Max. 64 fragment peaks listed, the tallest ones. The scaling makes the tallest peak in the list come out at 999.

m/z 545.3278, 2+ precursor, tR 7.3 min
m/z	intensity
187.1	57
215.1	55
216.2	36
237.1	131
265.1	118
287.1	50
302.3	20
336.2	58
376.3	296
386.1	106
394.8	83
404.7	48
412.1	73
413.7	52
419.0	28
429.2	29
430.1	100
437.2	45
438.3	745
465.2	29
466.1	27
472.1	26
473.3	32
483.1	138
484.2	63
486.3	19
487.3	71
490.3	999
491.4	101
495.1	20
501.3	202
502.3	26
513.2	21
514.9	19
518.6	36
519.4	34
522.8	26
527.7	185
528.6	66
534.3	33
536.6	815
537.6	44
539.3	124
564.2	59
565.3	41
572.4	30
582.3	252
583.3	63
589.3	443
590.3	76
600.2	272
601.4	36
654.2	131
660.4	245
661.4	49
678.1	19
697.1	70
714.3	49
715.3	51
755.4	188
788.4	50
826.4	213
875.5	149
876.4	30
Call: TISQAVNK[TMT6plex]
Confidence: 0.99
Error: +1.6 ppm
Explained intensity: 68%
From protein: Nck-associated protein 1 (NCKAP1, Q9Y2A7)
Neutral mass: 1088.641 Da
Fragment matches:
ion	m/z
a2	187.1
b2	215.1
y1	376.3
y5++	394.8
b4-H2O	412.1
b4	430.1
y6++	438.3
b5-H2O	483.1
y2	490.3
y2 isotope	491.4
b5	501.3
b5 isotope	502.3
parent-H2O++	536.6
b6-H2O	582.3
y3	589.3
y3 isotope	590.3
b6	600.2
b6 isotope	601.4
y4	660.4
y4 isotope	661.4
b7	714.3
y5	788.4
y6	875.5
y6 isotope	876.4

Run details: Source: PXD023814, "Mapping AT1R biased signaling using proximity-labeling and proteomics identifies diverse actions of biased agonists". In terms of species, the sample is from Homo sapiens. Conditions of this sample: material: cells (streptavidin-enriched proximity-labeled proteins); genotype: doxycycline-inducible AT1R-APEX overexpression; extract: biotin-streptavidin enrichment; method: TMT multiplexed labeling, Orbitrap. The enzyme used for digestion was trypsin. The data were collected using CID fragmentation. Expect fragment mass errors of up to 0.5 m/z.